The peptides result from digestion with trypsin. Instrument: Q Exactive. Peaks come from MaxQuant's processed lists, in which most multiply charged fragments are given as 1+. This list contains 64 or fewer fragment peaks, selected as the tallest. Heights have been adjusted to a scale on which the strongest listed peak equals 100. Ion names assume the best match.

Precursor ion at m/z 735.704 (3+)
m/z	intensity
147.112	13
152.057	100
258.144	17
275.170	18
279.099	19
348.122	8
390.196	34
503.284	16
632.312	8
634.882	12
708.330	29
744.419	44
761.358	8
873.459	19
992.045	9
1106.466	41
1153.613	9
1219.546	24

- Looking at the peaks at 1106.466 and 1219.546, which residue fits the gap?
  The difference is 113.080, which corresponds to leucine or isoleucine (L/I), residue mass 113.084.

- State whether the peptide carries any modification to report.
  No.

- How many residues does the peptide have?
  Residue count: 20.

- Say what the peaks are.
  y1 +K (147.112); y2 +Q (275.170); y3 +D (390.196); y4 +I (503.284); y7 +GAL (744.419); y8 +E (873.459); b6 (632.312); b7 +E (761.358); b10 +ESE (1106.466); b11 +L (1219.546); y2-17 (258.144)

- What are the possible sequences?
  KMGDTVEESELIEGALIDQK (0.99)